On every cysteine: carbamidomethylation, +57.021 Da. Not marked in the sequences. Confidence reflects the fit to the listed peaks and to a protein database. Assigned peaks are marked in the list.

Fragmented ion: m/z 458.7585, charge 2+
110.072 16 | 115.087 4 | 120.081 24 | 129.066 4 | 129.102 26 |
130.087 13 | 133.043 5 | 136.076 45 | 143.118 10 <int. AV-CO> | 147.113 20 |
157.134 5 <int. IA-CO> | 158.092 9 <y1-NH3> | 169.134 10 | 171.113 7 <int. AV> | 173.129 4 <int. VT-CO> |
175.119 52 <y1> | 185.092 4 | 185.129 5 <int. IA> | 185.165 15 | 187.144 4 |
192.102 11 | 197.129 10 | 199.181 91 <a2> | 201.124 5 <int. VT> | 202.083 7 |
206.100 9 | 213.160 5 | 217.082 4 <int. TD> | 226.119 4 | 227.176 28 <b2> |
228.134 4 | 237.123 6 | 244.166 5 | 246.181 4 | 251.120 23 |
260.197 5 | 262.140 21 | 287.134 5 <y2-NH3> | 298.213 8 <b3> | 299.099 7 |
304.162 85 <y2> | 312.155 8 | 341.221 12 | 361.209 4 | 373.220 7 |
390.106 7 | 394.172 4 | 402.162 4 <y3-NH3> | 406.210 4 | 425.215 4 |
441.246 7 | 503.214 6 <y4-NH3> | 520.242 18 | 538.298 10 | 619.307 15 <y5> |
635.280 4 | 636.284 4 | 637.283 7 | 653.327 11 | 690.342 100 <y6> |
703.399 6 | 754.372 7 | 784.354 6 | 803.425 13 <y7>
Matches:
- IIAVTDER [confident]
Chemical formula: C39H69N11O14
Monoisotopic mass: 915.5025 Da
Backbone bonds with an ion: 5 of 7
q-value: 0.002

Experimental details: Organisms in this study: Spodoptera frugiperda and Trichoplusia ni. Recorded for this sample: strain: Sf21; material: cells; extract: tryptic peptides, high pH reversed-phase prefractionated; method: MaxQuant Andromeda peak list, HCD FTMS. The proteins had been digested by trypsin. Peaks come from MaxQuant's processed lists, in which most multiply charged fragments are given as 1+.